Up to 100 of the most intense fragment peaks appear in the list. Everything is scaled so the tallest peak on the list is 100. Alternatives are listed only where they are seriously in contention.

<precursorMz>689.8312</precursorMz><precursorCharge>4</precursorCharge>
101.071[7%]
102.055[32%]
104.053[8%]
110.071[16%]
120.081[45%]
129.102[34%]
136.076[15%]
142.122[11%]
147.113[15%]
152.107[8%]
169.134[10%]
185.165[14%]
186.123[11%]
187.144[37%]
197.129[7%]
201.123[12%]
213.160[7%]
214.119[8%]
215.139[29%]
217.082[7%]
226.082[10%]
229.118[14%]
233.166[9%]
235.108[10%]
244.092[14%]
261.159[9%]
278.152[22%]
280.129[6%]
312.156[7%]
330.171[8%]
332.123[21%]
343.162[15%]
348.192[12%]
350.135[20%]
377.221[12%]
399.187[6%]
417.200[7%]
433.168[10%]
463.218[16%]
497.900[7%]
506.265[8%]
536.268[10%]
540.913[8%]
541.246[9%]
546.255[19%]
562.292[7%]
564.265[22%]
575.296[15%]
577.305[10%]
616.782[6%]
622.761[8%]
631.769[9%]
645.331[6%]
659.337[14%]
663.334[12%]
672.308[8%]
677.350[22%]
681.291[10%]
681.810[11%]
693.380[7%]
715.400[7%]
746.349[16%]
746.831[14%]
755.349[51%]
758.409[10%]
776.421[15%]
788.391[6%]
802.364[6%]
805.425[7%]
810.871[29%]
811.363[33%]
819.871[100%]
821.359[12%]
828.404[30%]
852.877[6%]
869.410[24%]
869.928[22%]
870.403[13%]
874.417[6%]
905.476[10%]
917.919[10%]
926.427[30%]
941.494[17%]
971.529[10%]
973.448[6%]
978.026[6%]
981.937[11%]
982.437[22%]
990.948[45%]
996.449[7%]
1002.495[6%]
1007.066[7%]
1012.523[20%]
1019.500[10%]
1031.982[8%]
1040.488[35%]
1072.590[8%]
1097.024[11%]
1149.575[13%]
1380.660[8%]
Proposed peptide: LTDSFLVENVEEGCAHAIHNAEVMK (about even); or LTDSFLVENVEEGCAHALHNAEVMK (about even)
Observed mass: 2755.296 Da
Labelled peaks (top candidate):
102.06 imm E
104.05 imm M
110.07 imm H
120.08 imm F
129.10 y1-H2O
147.11 y1
185.17 int LV-CO
186.12 int NV-CO
187.14 a2
197.13 b2-H2O
201.12 int VE-CO
213.16 int LV
214.12 int NV
215.14 b2
217.08 int TD
226.08 int EN-H2O
229.12 int VE
233.17 int FL-CO
235.11 int SF
244.09 int EN
261.16 int FL
278.15 y2
312.16 b3-H2O
330.17 b3
332.12 int DSF-H2O
343.16 int VEN
348.19 int SFL
350.14 int DSF
377.22 y3
399.19 b4-H2O
417.20 b4
463.22 int DSFL
506.27 y4
536.27 a5
546.26 b5-H2O
564.27 b5
575.30 y10^2
577.31 y5
659.34 b6-H2O
677.35 b6
746.35 y14-H2O^2
746.83 y14-NH3^2
755.35 y14^2
758.41 b7-H2O
776.42 b7
810.87 y15-H2O^2
819.87 y15^2
828.40 y7
869.41 y16^2
917.92 y17-NH3^2
926.43 y17^2
941.49 y8
981.94 y18-H2O^2
982.44 y18-NH3^2
990.95 y18^2
1012.52 y9
1019.50 b9
1031.98 y19-NH3^2
1040.49 y19^2
1097.02 y20^2
1149.58 y10
1380.66 y13

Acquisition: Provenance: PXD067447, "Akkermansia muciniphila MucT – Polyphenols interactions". Sample origin: Akkermansia muciniphila ATCC BAA-835. Conditions of this sample: strain: MucT (ATCC BAA-835); material: cells; medium: basal medium; treatment: vehicle control; time: 21 h. Protease for the digest: trypsin. Instrument and fragmentation method: Orbitrap Exploris 480, HCD.